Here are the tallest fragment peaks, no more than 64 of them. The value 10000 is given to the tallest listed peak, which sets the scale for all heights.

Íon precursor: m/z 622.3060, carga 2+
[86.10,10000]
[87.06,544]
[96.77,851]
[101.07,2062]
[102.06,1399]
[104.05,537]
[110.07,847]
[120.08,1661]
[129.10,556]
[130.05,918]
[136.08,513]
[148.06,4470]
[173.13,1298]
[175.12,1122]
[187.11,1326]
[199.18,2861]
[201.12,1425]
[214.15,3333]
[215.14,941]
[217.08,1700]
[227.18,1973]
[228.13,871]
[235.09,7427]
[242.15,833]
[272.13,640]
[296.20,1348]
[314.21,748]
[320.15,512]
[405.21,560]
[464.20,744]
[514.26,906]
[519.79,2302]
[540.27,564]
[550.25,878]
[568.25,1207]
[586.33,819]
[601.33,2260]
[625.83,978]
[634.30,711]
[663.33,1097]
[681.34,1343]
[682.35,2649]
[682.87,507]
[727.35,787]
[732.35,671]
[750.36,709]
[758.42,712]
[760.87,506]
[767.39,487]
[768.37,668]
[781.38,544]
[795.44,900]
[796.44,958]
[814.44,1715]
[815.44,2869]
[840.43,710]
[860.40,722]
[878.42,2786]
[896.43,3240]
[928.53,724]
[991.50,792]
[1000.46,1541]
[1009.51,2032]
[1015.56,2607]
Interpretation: EGMIHISQLSE - very strong
Mods: none
Formula: C52H86N14O19S
Precursor mass error: +4.8 ppm
Intensity explained: 53%
Neutral mass: 1242.597 Da
Order not fixed by the main ion series: E1-H5
Peak identities:
[86.10,10000] = immonium L/I
[87.06,544] = ?
[96.77,851] = ?
[101.07,2062] = immonium Q
[102.06,1399] = a(1)
[104.05,537] = immonium M
[110.07,847] = immonium H
[120.08,1661] = ?
[129.10,556] = ?
[130.05,918] = y(1)-H2O
[136.08,513] = ?
[148.06,4470] = y(1)
[173.13,1298] = int IS-CO
[175.12,1122] = ?
[187.11,1326] = ?
[199.18,2861] = ?
[201.12,1425] = int IS
[214.15,3333] = int QL-CO
[215.14,941] = ?
[217.08,1700] = y(2)-H2O
[227.18,1973] = ?
[228.13,871] = ?
[235.09,7427] = y(2)
[242.15,833] = int QL
[272.13,640] = ?
[296.20,1348] = ?
[314.21,748] = ?
[320.15,512] = ?
[405.21,560] = ?
[464.20,744] = ?
[514.26,906] = ?
[519.79,2302] = ?
[540.27,564] = b(10)-NH3++
[550.25,878] = b(5)-H2O
[568.25,1207] = b(5)
[586.33,819] = ?
[601.33,2260] = ?
[625.83,978] = ?
[634.30,711] = ?
[663.33,1097] = b(6)-H2O
[681.34,1343] = b(6)
[682.35,2649] = ?
[682.87,507] = ?
[727.35,787] = ?
[732.35,671] = ?
[750.36,709] = b(7)-H2O
[758.42,712] = ?
[760.87,506] = ?
[767.39,487] = ?
[768.37,668] = b(7)
[781.38,544] = ?
[795.44,900] = ?
[796.44,958] = ?
[814.44,1715] = ?
[815.44,2869] = ?
[840.43,710] = ?
[860.40,722] = ?
[878.42,2786] = b(8)-H2O
[896.43,3240] = b(8)
[928.53,724] = ?
[991.50,792] = b(9)-H2O
[1000.46,1541] = ?
[1009.51,2032] = b(9)
[1015.56,2607] = ?

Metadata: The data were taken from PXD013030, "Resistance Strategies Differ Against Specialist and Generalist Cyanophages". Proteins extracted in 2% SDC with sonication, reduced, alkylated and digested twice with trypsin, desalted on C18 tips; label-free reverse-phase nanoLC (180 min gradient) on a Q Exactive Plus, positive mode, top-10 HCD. The sample: organism: Synechococcus; treatment: cyanophage infection. The sample was digested using trypsin. Fragmentation type: HCD.